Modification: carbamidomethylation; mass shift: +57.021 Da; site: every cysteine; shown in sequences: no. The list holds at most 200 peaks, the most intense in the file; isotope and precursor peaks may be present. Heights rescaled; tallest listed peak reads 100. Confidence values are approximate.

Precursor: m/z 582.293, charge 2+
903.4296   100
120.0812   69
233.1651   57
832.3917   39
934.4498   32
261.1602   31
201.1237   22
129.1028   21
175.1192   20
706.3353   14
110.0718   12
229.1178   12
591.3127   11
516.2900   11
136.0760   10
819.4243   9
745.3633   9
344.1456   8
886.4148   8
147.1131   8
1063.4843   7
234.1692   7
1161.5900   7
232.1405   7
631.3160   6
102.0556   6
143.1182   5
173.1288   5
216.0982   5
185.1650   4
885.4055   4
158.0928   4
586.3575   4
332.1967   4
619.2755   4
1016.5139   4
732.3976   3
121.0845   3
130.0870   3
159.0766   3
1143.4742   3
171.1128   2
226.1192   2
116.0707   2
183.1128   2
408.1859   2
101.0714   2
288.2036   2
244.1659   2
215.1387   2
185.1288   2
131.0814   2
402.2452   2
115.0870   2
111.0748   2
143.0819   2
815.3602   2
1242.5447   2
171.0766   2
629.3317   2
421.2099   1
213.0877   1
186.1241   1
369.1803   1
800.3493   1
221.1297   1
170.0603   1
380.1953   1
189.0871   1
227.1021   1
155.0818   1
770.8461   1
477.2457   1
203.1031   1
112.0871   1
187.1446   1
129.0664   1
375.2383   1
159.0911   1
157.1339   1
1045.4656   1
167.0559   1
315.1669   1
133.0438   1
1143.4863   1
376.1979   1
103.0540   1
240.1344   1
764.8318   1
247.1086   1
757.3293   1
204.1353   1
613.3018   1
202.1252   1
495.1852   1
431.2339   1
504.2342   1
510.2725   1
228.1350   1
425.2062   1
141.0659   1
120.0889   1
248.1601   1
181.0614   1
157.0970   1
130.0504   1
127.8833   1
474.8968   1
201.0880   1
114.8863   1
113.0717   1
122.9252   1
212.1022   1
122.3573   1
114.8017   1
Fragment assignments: 112.0871: immonium R-NH3 | 120.0812: immonium F | 121.0845: immonium F iso1 | 131.0814: int AS-CO | 141.0659: int AS-H2O | 157.1339: int LA-CO | 158.0928: y1-NH3 | 159.0766: int AS | 175.1192: y1 | 185.1288: int LA | 228.1350: int NL | 233.1651: a2 | 234.1692: a2 iso1 | 261.1602: b2 | 288.2036: y2 | 332.1967: b3 | 402.2452: y3 | 408.1859: y7-NH3 2+ | 516.2900: y4 | 613.3018: y5-H2O | 631.3160: y5 | 745.3633: y6 | 815.3602: y7-NH3 | 832.3917: y7 | 903.4296: y8 | 1016.5139: y9
Suggested sequence: FLASNDNNLR, high, 99%
Modifications: none | Calculated mass: 1162.5731 Da | Explained intensity: 55% | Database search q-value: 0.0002 | Observed mass: 1162.571 Da | Order not shown by the fragments: none

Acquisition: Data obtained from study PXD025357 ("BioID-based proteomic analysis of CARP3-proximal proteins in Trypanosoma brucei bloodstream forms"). Sample origin: Trypanosoma brucei. Sample conditions: material: cells; time: bloodstream form. Enzyme used for proteolysis: trypsin. What were the spectra measured on? Q Exactive. The software merged each recognised isotope cluster into one peak at charge 1.